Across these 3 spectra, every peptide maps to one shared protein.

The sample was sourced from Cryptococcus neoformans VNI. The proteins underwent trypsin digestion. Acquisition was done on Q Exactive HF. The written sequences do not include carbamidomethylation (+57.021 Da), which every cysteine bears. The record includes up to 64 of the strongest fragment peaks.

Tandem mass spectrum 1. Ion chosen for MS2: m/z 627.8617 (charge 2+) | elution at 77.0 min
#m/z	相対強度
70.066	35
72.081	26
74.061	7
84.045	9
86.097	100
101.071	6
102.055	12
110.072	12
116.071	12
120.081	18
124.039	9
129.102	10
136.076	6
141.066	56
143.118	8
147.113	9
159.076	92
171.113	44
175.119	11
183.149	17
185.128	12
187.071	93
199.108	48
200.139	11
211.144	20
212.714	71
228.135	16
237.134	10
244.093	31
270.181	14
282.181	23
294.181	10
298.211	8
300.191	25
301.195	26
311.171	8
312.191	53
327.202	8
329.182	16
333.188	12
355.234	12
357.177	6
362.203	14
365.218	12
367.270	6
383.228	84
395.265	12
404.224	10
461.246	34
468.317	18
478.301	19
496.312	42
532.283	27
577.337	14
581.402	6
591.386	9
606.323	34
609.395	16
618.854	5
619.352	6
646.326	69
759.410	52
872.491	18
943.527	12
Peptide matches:
- TPLALLNAGASAR (very high, 99%)
Ions assigned:
* 70.066 = imm P
* 74.061 = a1
* 86.097 = imm L/I
* 141.066 = internal AS-18
* 159.076 = internal AS
* 171.113 = a2
* 175.119 = y1
* 183.149 = internal PL-28
* 185.128 = internal LA
* 199.108 = b2
* 200.139 = internal LN-28
* 211.144 = internal PL
* 228.135 = internal LN
* 282.181 = internal PLA
* 294.181 = b3-18
* 298.211 = internal LAL
* 312.191 = b3
* 333.188 = y3
* 355.234 = a4
* 365.218 = b4-18
* 383.228 = b4
* 395.265 = internal PLAL
* 404.224 = y4
* 461.246 = y5
* 468.317 = a5
* 478.301 = b5-18
* 496.312 = b5
* 532.283 = y6
* 577.337 = y12^2
* 581.402 = a6
* 591.386 = b6-18
* 609.395 = b6
* 618.854 = precursor-18^2
* 619.352 = precursor-17^2
* 646.326 = y7
* 759.410 = y8
* 872.491 = y9
* 943.527 = y10

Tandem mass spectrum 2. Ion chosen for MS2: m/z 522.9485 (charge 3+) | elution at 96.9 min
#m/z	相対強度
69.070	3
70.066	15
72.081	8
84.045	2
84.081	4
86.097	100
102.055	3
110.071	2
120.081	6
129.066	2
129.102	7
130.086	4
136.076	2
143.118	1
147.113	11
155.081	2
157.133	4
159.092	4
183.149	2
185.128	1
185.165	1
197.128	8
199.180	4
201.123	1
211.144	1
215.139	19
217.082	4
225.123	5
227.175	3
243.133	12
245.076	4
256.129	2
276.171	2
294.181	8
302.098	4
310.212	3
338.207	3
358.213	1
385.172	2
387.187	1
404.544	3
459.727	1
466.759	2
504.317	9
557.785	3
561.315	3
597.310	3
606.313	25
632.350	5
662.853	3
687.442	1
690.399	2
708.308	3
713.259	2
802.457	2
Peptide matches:
- EIIPGTEHWPIFK (very high, 99%)
Ions assigned:
* 70.066 = imm P
* 84.045 = imm E-18
* 84.081 = imm K-17
* 86.097 = imm L/I
* 102.055 = a1
* 110.071 = imm H
* 120.081 = imm F
* 129.102 = y1-18
* 130.086 = y1-17
* 147.113 = y1
* 155.081 = internal PG
* 159.092 = imm W
* 183.149 = internal IP-28
* 199.180 = internal II-28
* 211.144 = internal IP
* 215.139 = a2
* 225.123 = b2-18
* 227.175 = internal II
* 243.133 = b2
* 256.129 = internal PGT
* 276.171 = y2-18
* 294.181 = y2
* 338.207 = b3-18
* 358.213 = internal PIF
* 385.172 = internal PGTE
* 404.544 = y10^3
* 504.317 = y4
* 557.785 = y9^2
* 597.310 = y10-18^2
* 606.313 = y10^2
* 662.853 = y11^2
* 690.399 = y5
* 708.308 = internal PGTEHW
Probable co-eluting peptide: DEGLASLWR (2+), giving b2 245.076, b3 302.098, y4 561.315, y5 632.350, y7 802.457

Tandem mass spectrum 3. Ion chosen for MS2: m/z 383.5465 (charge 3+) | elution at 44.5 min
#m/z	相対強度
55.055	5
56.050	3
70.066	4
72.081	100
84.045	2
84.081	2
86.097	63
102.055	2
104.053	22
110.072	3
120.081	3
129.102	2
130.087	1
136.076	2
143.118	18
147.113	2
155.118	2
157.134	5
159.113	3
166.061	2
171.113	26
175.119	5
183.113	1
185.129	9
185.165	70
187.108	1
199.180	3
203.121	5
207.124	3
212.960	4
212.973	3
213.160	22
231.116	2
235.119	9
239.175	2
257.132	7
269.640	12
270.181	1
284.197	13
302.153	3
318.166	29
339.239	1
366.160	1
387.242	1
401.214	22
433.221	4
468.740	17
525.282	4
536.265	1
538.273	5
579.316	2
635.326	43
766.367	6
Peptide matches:
- VLAVMPHPER (very high, 99%)
Ions assigned:
* 70.066 = imm P
* 72.081 = imm V
* 84.045 = imm E-18
* 86.097 = imm L/I
* 102.055 = imm E
* 104.053 = imm M
* 110.072 = imm H
* 143.118 = internal AV-28
* 157.134 = internal LA-28
* 171.113 = internal AV
* 175.119 = y1
* 185.129 = internal LA
* 185.165 = a2
* 203.121 = internal VM-28
* 207.124 = internal PH-28
* 213.160 = b2
* 231.116 = internal VM
* 235.119 = internal PH
* 269.640 = y4^2
* 284.197 = b3
* 302.153 = internal AVM
* 318.166 = y5^2
* 366.160 = internal MPH
* 401.214 = y3
* 433.221 = y7^2
* 468.740 = y8^2
* 525.282 = y9^2
* 538.273 = y4
* 635.326 = y5
* 766.367 = y6

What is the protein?
Phosphoribosylformylglycinamidine synthase (CNAG_04192, J9VWG3).

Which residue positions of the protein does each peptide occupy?
TPLALLNAGASAR (744-756), EIIPGTEHWPIFK (1196-1208), VLAVMPHPER (1306-1315).

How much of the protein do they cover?
In residues: 36 of 1355, or 3%.